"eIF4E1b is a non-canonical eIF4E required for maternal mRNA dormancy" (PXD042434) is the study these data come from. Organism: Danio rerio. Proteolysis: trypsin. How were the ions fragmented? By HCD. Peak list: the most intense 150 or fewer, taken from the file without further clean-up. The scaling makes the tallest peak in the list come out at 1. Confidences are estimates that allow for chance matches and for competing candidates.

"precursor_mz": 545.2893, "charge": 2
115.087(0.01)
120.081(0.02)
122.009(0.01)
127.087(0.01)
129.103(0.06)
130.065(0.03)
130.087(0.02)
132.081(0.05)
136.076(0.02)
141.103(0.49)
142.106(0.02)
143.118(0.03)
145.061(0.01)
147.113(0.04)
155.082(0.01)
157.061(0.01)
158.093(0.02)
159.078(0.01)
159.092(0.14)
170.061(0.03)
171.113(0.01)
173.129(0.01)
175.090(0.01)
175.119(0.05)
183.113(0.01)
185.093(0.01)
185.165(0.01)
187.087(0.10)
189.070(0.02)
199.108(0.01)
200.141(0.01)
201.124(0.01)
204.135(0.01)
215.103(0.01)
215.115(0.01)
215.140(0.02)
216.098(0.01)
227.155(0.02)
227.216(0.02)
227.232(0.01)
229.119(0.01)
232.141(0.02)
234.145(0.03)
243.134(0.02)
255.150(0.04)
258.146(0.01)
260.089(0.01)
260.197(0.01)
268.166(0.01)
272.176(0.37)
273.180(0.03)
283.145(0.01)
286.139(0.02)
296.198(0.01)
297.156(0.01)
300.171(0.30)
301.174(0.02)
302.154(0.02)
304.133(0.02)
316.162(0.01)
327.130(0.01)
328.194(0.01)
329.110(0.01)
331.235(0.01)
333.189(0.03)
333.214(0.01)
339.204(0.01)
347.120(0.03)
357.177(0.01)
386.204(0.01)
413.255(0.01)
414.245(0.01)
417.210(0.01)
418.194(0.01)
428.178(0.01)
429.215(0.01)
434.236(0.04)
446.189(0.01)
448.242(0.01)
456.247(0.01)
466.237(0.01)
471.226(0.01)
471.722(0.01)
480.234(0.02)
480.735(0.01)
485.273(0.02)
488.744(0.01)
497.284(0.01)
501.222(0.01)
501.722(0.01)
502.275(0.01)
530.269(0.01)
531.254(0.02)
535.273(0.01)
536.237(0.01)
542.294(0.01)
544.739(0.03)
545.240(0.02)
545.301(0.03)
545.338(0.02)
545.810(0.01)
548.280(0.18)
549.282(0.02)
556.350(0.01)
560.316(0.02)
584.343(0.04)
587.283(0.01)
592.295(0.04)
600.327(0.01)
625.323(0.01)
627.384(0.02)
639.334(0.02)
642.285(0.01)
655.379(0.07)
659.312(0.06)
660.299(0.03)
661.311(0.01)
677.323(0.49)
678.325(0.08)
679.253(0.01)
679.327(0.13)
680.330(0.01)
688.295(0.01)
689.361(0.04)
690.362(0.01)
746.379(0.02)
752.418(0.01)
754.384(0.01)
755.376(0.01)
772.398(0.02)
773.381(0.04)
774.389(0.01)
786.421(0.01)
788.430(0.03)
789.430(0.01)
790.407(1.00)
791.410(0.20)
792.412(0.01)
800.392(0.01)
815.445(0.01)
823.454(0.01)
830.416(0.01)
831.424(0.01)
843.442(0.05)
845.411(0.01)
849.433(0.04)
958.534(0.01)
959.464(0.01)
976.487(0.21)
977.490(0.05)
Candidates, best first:
#1 IWIENTTGR, very strong, 99%
Modifications: none
Molecular formula: C48H76N14O15
Share of listed intensity explained: 60%
Bonds covered: 8 of 8
Ion assignments: y1-NH3 158.093; internal-TG 159.078; imm(W) 159.092; y1 175.119; y2-NH3 215.115; internal-IE-CO 215.140; internal-NT 216.098; y2 232.141; internal-IE 243.134; a2 272.176; a2 isotope 273.180; b2 300.171; b2 isotope 301.174; y3-NH3 316.162; y3 333.189; internal-IEN 357.177; b3 413.255; y4-NH3 417.210; internal-WIE 429.215; y4 434.236; internal-ENTT 446.189; y8-NH3 2+ 480.234; y8-NH3 2+ isotope 480.735; y8 2+ 488.744; y5-H2O 530.269; y5-NH3 531.254; b4 542.294; y5 548.280; y5 isotope 549.282; y6-H2O 659.312; y6-NH3 660.299; y6 677.323; y6 isotope 678.325; y7-H2O 772.398; y7-NH3 773.381; y7-NH3 isotope 774.389; y7 790.407; y7 isotope 791.410; y7 2nd isotope 792.412; y8-NH3 959.464; y8 976.487; y8 isotope 977.490